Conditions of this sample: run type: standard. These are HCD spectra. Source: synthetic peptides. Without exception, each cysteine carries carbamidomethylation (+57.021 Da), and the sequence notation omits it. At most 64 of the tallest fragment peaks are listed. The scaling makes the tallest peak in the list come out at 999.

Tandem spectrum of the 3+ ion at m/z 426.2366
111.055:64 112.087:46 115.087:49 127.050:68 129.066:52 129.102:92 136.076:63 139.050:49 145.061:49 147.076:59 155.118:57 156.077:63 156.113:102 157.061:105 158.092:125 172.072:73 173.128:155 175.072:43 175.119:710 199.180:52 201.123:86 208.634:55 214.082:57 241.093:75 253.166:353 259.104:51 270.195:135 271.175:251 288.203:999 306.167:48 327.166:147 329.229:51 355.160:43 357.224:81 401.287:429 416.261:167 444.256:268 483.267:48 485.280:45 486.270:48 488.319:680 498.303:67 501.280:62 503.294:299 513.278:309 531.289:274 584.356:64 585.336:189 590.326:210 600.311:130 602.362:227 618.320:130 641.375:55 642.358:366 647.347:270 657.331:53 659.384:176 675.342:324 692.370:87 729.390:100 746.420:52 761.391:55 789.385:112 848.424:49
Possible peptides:
* LRSSSSGNSLLR (99%)
Molecular formula: C51H93N19O19; Order not fixed by the main ion series: L1-R2
Peak annotations: 175.119 -> y1, 288.203 -> y2, 401.287 -> y3, 488.319 -> y4, 602.362 -> y5, 659.384 -> y6, 746.420 -> y7, 270.195 -> b2, 357.224 -> b3, 444.256 -> b4, 531.289 -> b5, 618.320 -> b6, 675.342 -> b7, 789.385 -> b8, 158.092 -> y1-NH3, 271.175 -> y2-NH3, 584.356 -> y5-H2O, 585.336 -> y5-NH3, 641.375 -> y6-H2O, 642.358 -> y6-NH3, 729.390 -> y7-NH3, 253.166 -> b2-NH3, 513.278 -> b5-H2O, 600.311 -> b6-H2O, 657.331 -> b7-H2O, 329.229 -> a3, 416.261 -> a4, 503.294 -> a5, 590.326 -> a6, 647.347 -> a7, 761.391 -> a8, 127.050 -> SG-H2O internal, 145.061 -> SG internal, 147.076 -> SS-CO internal, 157.061 -> SS-H2O internal, 172.072 -> GN internal, 173.128 -> SL-CO internal, 175.072 -> SS internal, 201.123 -> SL internal, 241.093 -> SGN-H2O internal, 259.104 -> SGN internal, 112.087 -> Imm-R-NH3